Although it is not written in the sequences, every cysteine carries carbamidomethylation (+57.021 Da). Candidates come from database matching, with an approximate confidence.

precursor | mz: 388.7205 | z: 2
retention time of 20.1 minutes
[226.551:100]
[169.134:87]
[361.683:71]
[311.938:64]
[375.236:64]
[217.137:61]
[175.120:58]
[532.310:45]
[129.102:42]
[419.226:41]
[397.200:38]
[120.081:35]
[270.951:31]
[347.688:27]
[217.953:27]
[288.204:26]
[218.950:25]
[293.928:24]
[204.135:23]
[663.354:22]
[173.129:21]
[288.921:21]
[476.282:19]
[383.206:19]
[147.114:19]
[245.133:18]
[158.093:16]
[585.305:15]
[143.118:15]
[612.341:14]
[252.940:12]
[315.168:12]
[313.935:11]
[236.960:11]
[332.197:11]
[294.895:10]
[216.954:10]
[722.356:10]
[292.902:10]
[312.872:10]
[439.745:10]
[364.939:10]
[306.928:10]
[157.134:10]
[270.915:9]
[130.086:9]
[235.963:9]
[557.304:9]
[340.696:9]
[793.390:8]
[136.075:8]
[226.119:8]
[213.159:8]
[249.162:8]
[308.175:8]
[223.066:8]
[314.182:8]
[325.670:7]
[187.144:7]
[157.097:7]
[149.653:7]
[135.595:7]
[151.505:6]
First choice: LMISQGK
Estimated confidence: confident
Runners-up: none in contention
Monoisotopic mass: 775.4262 Da
Precursor error: +0.3 ppm
Share of listed intensity explained: 22%
Backbone bonds with an ion: 6 of 6
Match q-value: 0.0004
Observed mass: 775.426 Da
Order not shown by the fragments: none
Peak identities: 147.114 [y1+ +K]; 204.135 [y2+ +G]; 332.197 [y3+ +Q]; 419.226 [y4+ +S]; 532.310 [y5+ +I]; 663.354 [y6+ +M]; 245.133 [b2+ +LM]; 129.102 [y1-H2O+]; 130.086 [y1-NH3+]; 314.182 [y3-H2O+]; 315.168 [y3-NH3+]; 217.137 [a2+]

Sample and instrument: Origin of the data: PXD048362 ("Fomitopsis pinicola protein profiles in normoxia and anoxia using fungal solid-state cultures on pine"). Sample: Fomitopsis pinicola. Proteins were digested with trypsin. Instrument for these spectra: Orbitrap Exploris 480.